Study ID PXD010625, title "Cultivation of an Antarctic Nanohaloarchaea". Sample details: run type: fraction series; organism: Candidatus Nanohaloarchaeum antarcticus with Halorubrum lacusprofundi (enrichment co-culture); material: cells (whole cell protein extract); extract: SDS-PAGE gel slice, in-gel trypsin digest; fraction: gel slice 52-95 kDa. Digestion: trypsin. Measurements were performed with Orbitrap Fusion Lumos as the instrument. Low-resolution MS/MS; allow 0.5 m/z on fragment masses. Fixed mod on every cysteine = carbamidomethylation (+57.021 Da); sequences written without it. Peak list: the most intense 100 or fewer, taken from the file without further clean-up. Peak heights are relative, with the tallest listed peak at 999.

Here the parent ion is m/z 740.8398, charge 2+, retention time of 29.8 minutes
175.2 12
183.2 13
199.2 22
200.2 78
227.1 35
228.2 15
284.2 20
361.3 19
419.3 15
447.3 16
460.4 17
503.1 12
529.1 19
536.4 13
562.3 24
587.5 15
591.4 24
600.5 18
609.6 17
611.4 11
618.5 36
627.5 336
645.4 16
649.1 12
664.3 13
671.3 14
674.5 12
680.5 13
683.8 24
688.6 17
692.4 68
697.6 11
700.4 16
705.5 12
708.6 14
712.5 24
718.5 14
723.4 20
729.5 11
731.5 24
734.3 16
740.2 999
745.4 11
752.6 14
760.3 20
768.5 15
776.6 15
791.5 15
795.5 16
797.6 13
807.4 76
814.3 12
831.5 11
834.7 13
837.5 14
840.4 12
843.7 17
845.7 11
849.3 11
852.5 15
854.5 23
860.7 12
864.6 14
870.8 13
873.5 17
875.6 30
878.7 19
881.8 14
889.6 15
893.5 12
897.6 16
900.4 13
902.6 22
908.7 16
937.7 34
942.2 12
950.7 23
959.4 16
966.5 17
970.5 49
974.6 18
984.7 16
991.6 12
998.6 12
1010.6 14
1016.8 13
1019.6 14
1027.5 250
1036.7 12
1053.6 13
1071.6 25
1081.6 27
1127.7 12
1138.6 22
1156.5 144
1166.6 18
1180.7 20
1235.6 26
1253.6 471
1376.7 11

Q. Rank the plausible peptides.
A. NLPEGYDTMVGER (confidence 99%)

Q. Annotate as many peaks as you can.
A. 175.2 [y1+], 200.2 [a2+], 361.3 [y3+], 460.4 [y4+], 591.4 [y5+], 627.5 [y11++], 692.4 [y6+], 807.4 [y7+], 970.5 [y8+], 1027.5 [y9+], 1138.6 [y10-H2O+], 1156.5 [y10+], 1235.6 [y11-H2O+], 1253.6 [y11+]

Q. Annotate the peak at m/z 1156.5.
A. The peak at m/z 1156.5 belongs to y10+, i.e. the last 10 residues (EGYDTMVGER), charge 1+.

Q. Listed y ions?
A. y1, y3, y4, y5, y6, y7, y8, y9, y10 and y11.